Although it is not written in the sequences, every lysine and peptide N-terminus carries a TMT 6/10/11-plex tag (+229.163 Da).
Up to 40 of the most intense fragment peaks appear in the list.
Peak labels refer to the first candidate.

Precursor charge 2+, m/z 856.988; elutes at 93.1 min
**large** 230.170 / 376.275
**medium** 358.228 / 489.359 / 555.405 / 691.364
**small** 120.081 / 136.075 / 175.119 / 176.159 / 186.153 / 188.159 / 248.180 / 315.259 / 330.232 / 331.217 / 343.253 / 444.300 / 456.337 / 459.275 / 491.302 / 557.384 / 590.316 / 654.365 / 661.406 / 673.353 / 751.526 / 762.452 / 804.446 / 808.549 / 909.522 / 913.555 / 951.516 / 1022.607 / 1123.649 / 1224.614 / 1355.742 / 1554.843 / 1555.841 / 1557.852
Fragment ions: 376.275 -> y1 +K | 489.359 -> y2 +L | 661.406 -> y4 +GD | 762.452 -> y5 +T | 909.522 -> y6 +F | 1022.607 -> y7 +I | 1123.649 -> y8 +T | 1355.742 -> y10 +TM | 358.228 -> b1 +Q | 459.275 -> b2 +T | 590.316 -> b3 +M | 691.364 -> b4 +T | 804.446 -> b5 +I | 951.516 -> b6 +F | 1224.614 -> b9 +TGD | 673.353 -> b4-H2O | 330.232 -> a1 | 120.081 -> Imm-F | 230.170 -> intact tag
Suggested sequence: QTMTIFTGDLK (99%)
Molecular formula: C71[13C]8H131N15[15N]2O22S
Calculated monoisotopic mass: 1711.9584 Da
Observed mass: 1711.961 Da
Looks chimeric with: LIVPVGPDGGSQYM(+15.99)QQYDK/3 at m/z 857.12, with 456.337 -> b2 | 491.302 -> y2 | 555.405 -> b3 | 654.365 -> y3 | 751.526 -> b5 | 808.549 -> b6

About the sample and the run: Origin (species): Drosophila melanogaster. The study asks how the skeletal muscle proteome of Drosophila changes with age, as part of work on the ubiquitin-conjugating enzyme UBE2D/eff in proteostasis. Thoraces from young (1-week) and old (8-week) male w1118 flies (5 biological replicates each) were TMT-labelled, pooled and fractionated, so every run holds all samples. Conditions of this sample: run type: fraction series; strain: w1118; material: thorax (skeletal muscle), male; mixed conditions: age 1 week and 8 weeks; fraction: 2. The protease here was trypsin. Fragmentation was carried out by HCD, with Orbitrap Fusion as the instrument.